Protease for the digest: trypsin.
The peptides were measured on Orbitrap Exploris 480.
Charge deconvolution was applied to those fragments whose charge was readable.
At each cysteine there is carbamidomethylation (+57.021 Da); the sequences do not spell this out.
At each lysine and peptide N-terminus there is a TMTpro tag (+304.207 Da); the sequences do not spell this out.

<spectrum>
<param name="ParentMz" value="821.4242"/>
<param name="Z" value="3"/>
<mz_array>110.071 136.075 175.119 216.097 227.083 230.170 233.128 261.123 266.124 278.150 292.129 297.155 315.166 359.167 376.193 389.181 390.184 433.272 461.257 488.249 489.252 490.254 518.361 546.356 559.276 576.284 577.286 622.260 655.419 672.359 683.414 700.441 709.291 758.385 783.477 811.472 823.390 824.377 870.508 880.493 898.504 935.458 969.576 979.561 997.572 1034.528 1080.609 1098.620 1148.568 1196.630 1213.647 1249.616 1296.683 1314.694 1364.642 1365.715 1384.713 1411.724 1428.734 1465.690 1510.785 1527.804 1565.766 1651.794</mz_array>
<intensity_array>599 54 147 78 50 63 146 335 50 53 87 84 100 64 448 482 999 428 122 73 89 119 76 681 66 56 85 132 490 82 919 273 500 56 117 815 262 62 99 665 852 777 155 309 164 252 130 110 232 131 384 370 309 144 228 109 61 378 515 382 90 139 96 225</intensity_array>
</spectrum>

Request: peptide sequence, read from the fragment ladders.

Given a precursor m/z of 821.4242 and a charge of 3+, the neutral mass equals 2461.251 Da.

y series, C-terminal end first, starting from the mass of water plus a proton (19.018):
y1 175.119: +156.101 = R
y3 376.193: +201.074 = tentatively N + S, order unknown
y5 622.260: +246.067 = tentatively D + M, order unknown
y6 709.291: +87.031 = S
y8 935.458: +226.167 = tentatively L/I + L/I
y9 1034.528: +99.070 = V
y10 1148.568: +114.040 = N
y11 1249.616: +101.048 = T
y12 1364.642: +115.026 = D
y13 1465.690: +101.048 = T
y15 1651.794: +186.104 = tentatively S + V, order unknown
Subtract the last y ion from the whole peptide (MH+): 810.46 = unidentified residues

The b series goes from the N-terminus, and its starting value is a proton (1.007):
b1 433.272: +432.265 = Q with the terminal +304.21
b2 546.356: +113.084 = L/I
b3 683.414: +137.058 = H
b4 811.472: +128.058 = Q
b5 898.504: +87.032 = S
b6 997.572: +99.068 = V
b7 1098.620: +101.048 = T
b8 1213.647: +115.027 = D
b9 1314.694: +101.047 = T
b10 1428.734: +114.040 = N
b11 1527.804: +99.070 = V

Putting the steps together: QLHQSVTDTNV<gap 226.167>S<gap 246.067><gap 201.074>R. This is not a full sequence. L stands for leucine or isoleucine, which have the same mass.

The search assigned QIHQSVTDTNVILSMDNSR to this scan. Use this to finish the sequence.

Gap 226.167 -> IL (226.168)
Gap 246.067 -> MD (246.067)
Gap 201.074 -> NS (201.075)
Calculated mass 2461.256 Da; observed 2461.251 Da.

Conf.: high
Interpreted peaks: 110.071 = imm(H), 175.119 = y1, 216.097 = int(QS), 266.124 = int(HQ), 297.155 = int(QSV-H2O), 315.166 = int(QSV), 359.167 = y3-NH3, 376.193 = y3, 433.272 = b1, 518.361 = a2, 546.356 = b2, 622.260 = y5, 655.419 = a3, 683.414 = b3, 709.291 = y6, 783.477 = a4, 811.472 = b4, 870.508 = a5, 880.493 = b5-H2O, 898.504 = b5, 935.458 = y8, 969.576 = a6, 979.561 = b6-H2O, 997.572 = b6, 1034.528 = y9, 1080.609 = b7-H2O, 1098.620 = b7, 1148.568 = y10, 1196.630 = b8-NH3, 1213.647 = b8, 1249.616 = y11, 1296.683 = b9-H2O, 1314.694 = b9, 1364.642 = y12, 1428.734 = b10, 1465.690 = y13, 1510.785 = b11-NH3, 1527.804 = b11, 1651.794 = y15